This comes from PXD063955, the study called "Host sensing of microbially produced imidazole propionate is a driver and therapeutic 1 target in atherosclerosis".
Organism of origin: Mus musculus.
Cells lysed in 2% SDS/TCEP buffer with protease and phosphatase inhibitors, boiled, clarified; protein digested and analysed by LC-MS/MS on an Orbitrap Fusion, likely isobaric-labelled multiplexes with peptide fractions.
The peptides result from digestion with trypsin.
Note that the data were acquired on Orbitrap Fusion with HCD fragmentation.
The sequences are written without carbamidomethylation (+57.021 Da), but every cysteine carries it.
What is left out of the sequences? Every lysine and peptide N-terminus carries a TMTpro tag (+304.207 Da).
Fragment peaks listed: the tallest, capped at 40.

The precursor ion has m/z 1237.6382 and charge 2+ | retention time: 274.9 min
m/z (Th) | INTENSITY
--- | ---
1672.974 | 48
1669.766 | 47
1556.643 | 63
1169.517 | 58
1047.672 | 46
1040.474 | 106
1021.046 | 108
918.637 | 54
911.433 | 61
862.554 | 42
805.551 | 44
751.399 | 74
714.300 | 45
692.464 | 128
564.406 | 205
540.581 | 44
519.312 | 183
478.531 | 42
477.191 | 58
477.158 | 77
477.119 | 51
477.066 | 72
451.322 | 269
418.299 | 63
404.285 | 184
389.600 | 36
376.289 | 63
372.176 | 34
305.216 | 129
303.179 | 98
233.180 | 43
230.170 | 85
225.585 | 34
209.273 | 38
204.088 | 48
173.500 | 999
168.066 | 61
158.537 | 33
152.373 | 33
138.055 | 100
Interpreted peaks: 305.216 -> cleaved tag; 372.176 -> internal EEL; 376.289 -> a1; 404.285 -> b1; 451.322 -> y1; 519.312 -> b2; 564.406 -> y2; 692.464 -> y3; 751.399 -> b4; 805.551 -> y4; 911.433 -> b5; 918.637 -> y5; 1040.474 -> b6; 1047.672 -> y6; 1169.517 -> b7; 1556.643 -> b10
Suggested sequence: VDMTCEEEEELLQLK [near certain]
Modifications: only the fixed ones
Molecular formula: C93[13C]14H178N20[15N]4O37S2
Precursor error: +1.7 ppm
Cleavages seen: 12 of 14
Protein match: Peptidyl-prolyl cis-trans isomerase FKBP8 (Fkbp8, O35465)
Stretches of unproven order: M3-T4